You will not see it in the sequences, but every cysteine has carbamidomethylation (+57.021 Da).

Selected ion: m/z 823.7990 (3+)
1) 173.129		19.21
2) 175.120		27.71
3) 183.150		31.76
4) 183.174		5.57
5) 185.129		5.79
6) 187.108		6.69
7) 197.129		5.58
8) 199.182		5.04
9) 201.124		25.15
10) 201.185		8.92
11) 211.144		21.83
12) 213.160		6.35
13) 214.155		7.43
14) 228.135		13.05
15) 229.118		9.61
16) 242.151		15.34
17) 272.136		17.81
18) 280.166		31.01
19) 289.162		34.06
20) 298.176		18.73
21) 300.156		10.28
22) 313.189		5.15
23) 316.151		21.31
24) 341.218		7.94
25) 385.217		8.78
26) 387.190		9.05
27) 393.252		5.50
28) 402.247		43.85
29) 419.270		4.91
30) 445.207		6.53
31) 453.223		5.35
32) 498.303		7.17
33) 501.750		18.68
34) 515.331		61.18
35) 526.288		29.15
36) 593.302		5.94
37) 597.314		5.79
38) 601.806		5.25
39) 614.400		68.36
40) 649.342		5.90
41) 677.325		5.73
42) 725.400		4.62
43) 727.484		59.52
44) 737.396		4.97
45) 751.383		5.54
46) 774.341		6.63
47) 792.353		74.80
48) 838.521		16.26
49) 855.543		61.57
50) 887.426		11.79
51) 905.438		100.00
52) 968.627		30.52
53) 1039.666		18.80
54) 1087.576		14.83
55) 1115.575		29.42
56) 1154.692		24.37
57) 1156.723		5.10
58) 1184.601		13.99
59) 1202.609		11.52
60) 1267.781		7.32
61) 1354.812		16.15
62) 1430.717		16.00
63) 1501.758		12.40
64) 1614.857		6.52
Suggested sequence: EDRYLDLPISLDALQLVLLNR (confidence 99%)
Modifications: none; Formula: C111H185N29O34; Calculated monoisotopic mass: 2468.3639 Da; Precursor error: +4.6 ppm; Bond coverage: 16 of 20; Measured neutral mass: 2468.375 Da
Matched peaks: {"173.129": "IS-CO internal", "175.120": "y1", "183.150": "LP-CO internal", "185.129": "AL internal", "201.124": "IS internal", "211.144": "LP internal", "213.160": "LV internal", "214.155": "LQ-CO internal", "228.135": "LN internal", "229.118": "LD internal", "242.151": "LQ internal", "272.136": "y2-NH3", "280.166": "PIS-H2O internal", "289.162": "y2", "298.176": "PIS internal", "300.156": "LDA internal", "313.189": "ALQ internal", "316.151": "SLD internal", "341.218": "QLV internal", "385.217": "y3-NH3", "387.190": "SLDA internal", "402.247": "y3", "453.223": "b7^2", "498.303": "y4-NH3", "501.750": "b8^2", "515.331": "y4", "526.288": "PISLD internal", "601.806": "b10^2", "614.400": "y5", "649.342": "b11-H2O^2", "677.325": "b5", "727.484": "y6", "751.383": "b13^2", "774.341": "b6-H2O", "792.353": "b6", "838.521": "y7-NH3", "855.543": "y7", "887.426": "b7-H2O", "905.438": "b7", "968.627": "y8", "1039.666": "y9", "1087.576": "a9", "1115.575": "b9", "1154.692": "y10", "1184.601": "b10-H2O", "1202.609": "b10", "1267.781": "y11", "1354.812": "y12", "1430.717": "b12", "1501.758": "b13"}

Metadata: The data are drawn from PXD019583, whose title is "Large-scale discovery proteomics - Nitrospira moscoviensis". The sample is from Nitrospira moscoviensis. Soluble proteins: bead/sonication lysis, TCA precipitation, urea, DTT/IAM, trypsin, high pH RP fractionation (8 fractions). Membranes: French press, ultracentrifugation, DDM solubilisation, LysC/trypsin/chymotrypsin digests, Oasis HLB. Nano-LC DDA on Q Exactive Plus, duplicate injections. The peptides result from digestion with trypsin.